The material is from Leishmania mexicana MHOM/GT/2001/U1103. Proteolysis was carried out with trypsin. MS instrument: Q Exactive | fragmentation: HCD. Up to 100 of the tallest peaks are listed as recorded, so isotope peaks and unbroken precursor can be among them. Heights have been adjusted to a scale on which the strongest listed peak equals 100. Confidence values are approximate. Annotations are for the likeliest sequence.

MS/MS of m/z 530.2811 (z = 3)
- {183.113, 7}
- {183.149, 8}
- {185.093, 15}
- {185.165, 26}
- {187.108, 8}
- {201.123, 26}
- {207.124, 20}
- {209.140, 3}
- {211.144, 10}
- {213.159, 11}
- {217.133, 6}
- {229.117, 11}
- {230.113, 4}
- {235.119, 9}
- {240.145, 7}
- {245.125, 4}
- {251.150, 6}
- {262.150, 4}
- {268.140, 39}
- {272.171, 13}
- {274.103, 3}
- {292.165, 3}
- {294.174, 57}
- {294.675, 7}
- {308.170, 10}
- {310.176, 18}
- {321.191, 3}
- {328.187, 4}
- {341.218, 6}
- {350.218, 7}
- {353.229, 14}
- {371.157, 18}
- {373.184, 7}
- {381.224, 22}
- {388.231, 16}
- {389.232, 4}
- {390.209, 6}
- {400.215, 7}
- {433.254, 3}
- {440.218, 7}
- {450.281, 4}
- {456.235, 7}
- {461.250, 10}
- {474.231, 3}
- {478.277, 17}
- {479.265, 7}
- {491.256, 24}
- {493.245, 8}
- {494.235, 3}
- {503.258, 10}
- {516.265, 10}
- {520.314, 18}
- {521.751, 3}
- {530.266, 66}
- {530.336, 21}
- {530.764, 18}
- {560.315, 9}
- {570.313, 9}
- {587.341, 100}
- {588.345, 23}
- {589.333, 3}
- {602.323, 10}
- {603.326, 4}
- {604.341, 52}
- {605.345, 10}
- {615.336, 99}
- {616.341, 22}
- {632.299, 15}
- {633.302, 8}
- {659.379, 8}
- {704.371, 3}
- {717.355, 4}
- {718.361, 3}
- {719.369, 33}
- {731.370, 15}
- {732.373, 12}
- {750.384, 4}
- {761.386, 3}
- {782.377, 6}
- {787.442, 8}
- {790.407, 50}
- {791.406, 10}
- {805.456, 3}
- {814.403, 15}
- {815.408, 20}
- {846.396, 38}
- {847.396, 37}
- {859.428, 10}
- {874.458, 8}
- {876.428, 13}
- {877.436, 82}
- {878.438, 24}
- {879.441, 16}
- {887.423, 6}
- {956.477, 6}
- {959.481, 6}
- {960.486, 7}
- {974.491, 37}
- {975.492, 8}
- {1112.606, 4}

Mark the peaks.
183.149 (int. IP-CO) | 185.093 (int. PS) | 201.123 (int. DL-CO) | 207.124 (int. PH-CO) | 211.144 (int. IP) | 229.117 (int. DL) | 230.113 (int. TQ) | 235.119 (int. PH) | 240.145 (a(2)+) | 245.125 (y(2)-NH3+) | 262.150 (y(2)+) | 268.140 (b(2)+) | 274.103 (int. SAD) | 308.170 (b(5)++) | 353.229 (a(3)+) | 371.157 (int. PSAD) | 373.184 (y(3)-NH3+) | 381.224 (b(3)+) | 390.209 (y(3)+) | 400.215 (b(7)++) | 450.281 (a(4)+) | 461.250 (b(4)-NH3+) | 474.231 (y(4)-NH3+) | 478.277 (b(4)+) | 491.256 (y(4)+) | 493.245 (b(9)++) | 587.341 (a(5)+) | 588.345 (a(5)+ isotope) | 604.341 (y(5)+) | 605.345 (y(5)+ isotope) | 615.336 (b(5)+) | 616.341 (b(5)+ isotope) | 719.369 (y(6)+) | 790.407 (y(7)+) | 791.406 (y(7)+ isotope) | 859.428 (y(8)-H2O+) | 877.436 (y(8)+) | 878.438 (y(8)+ isotope) | 879.441 (y(8)+ 2nd isotope) | 956.477 (y(9)-H2O+) | 974.491 (y(9)+) | 975.492 (y(9)+ isotope)

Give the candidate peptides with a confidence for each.
(pyro)-QRIPHPSADLTQSR
Estimated probability: 0.99
Runners-up: none